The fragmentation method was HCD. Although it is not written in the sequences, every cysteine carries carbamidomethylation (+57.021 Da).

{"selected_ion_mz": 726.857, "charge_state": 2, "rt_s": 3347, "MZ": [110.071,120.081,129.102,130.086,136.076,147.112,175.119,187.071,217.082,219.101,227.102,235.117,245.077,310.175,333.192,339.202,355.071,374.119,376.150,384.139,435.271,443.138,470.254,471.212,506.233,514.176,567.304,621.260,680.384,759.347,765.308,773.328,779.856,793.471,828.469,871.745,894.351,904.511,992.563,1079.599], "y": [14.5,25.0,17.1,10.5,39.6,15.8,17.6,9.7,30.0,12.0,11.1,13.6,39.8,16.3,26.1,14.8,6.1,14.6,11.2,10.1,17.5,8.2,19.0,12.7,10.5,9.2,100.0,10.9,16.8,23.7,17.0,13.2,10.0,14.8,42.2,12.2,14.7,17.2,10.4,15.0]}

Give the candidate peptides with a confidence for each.
DEESAQLLPHWK - 99%

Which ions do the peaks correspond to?
147.112  y1
333.192  y2
470.254  y3
567.304  y4
680.384  y5
793.471  y6
992.563  y8
1079.599  y9
245.077  b2
374.119  b3
773.328  b7
129.102  y1-H2O
130.086  y1-NH3
904.511  y7-NH3
443.138  b4-H2O
514.176  b5-H2O
217.082  a2
235.117  int(PH)
110.071  Imm-H

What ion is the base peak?
That peak, m/z 567.304, is y4: the last 4 residues (PHWK), charge 1+.

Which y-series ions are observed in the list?
y1, y2, y3, y4, y5, y6, y8 and y9.

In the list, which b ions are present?
b2, b3 and b7.